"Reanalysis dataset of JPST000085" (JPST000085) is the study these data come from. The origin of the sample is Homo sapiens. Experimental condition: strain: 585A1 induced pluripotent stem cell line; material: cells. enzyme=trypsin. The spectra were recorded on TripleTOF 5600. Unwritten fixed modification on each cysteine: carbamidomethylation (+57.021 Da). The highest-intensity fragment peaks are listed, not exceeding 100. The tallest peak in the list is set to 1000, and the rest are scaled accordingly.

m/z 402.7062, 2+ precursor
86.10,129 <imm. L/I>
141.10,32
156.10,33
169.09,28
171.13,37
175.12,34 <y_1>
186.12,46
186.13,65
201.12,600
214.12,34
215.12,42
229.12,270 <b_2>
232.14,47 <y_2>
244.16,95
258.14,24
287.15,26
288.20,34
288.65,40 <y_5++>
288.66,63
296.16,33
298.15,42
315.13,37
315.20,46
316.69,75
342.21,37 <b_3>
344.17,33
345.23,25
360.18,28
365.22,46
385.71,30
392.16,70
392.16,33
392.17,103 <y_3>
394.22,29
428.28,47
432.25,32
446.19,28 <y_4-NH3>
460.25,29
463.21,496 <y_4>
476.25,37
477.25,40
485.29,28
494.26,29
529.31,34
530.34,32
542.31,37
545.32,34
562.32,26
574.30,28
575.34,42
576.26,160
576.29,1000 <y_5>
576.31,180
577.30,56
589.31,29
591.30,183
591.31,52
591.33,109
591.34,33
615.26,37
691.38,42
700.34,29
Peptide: DILACGR (0.95)
Chemical formula: C32H57N11O11S | Precursor mass error: +2.3 ppm | Matched intensity: 42% | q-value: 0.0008 | Organism: Homo sapiens | Neutral mass: 803.398 Da | Residues whose order the peaks leave open: D1-I2